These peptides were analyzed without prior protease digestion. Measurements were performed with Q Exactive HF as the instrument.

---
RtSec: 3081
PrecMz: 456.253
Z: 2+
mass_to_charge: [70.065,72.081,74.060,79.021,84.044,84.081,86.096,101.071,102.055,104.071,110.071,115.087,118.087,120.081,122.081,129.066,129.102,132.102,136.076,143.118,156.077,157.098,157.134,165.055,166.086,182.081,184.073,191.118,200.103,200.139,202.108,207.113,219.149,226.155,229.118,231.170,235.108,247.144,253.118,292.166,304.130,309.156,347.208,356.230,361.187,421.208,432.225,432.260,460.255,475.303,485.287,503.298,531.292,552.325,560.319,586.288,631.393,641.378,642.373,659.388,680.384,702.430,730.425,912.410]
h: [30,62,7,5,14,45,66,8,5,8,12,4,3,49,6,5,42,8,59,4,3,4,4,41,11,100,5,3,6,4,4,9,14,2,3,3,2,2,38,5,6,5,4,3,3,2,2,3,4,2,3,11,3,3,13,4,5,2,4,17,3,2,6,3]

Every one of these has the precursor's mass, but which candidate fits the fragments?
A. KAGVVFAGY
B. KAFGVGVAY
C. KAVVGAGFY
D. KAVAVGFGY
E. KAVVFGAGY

Answer: B, KAFGVGVAY. b and y ions matched in the spectrum: 4 for A, 8 for B, 3 for C, 3 for D and 3 for E.

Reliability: secure, 99%
Marked peaks: 72.081 -> imm(V), 84.081 -> imm(K-NH3), 120.081 -> imm(F), 129.102 -> internal GV-CO, 136.076 -> imm(Y), 157.098 -> internal GV, 182.081 -> y1, 200.139 -> b2, 235.108 -> y2-H2O, 253.118 -> y2, 347.208 -> b3, 361.187 -> internal FGVG, 475.303 -> a5, 485.287 -> b5-H2O, 503.298 -> b5, 560.319 -> b6, 631.393 -> a7, 641.378 -> b7-H2O, 659.388 -> b7, 702.430 -> a8, 730.425 -> b8